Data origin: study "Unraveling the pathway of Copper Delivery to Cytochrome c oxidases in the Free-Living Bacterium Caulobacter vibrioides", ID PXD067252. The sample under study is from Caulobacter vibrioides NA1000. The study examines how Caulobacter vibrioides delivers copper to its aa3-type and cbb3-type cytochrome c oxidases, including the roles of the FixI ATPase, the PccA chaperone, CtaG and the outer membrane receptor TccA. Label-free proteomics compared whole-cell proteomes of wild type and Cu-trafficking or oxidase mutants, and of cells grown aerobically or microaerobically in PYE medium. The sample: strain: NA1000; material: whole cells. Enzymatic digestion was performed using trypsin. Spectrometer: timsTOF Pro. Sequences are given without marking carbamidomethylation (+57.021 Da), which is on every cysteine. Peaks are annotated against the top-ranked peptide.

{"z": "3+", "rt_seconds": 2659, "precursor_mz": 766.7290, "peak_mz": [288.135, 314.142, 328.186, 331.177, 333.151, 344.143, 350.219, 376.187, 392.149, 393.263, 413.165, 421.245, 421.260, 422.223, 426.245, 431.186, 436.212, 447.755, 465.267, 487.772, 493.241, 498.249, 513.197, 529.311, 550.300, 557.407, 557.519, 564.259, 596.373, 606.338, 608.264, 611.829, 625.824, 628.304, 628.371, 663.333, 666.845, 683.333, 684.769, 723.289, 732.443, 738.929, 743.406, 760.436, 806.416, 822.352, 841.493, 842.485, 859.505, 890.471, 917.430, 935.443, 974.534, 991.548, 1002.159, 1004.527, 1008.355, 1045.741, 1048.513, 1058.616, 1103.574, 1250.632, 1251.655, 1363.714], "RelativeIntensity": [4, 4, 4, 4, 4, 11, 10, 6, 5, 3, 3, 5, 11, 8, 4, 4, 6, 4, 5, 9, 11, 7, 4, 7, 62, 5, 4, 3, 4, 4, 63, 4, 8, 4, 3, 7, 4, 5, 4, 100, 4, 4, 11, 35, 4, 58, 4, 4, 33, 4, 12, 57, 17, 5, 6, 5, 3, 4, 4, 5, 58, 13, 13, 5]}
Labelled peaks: {"y4": 436.212, "y5": 493.241, "y6": 608.264, "y7": 723.289, "y8": 822.352, "y9": 935.443, "y10": 1048.513, "b3": 350.219, "b4": 421.260, "b5": 550.300, "b7": 760.436, "b8": 859.505, "b9": 974.534, "b9 2+": 487.772, "b10": 1103.574, "b11": 1250.632, "b11 2+": 625.824, "b12": 1363.714, "y3-H2O": 331.177, "y9-H2O": 917.430, "b8-H2O": 841.493, "b8-H2O 2+": 421.245, "a4": 393.263, "a7": 732.443, "int. LVD": 328.186, "int. VDE": 344.143}
Leading candidate: HVLAEPLVDEFIIVDN(deam)GSSSR
Probability: 99%
Calculated monoisotopic mass: 2297.1539 Da | Bonds covered: 14 of 20 | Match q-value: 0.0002 | Protein match: Rhamnosyl transferase (CCNA_00497, A0A0H3C6Z5) | Organism: Caulobacter vibrioides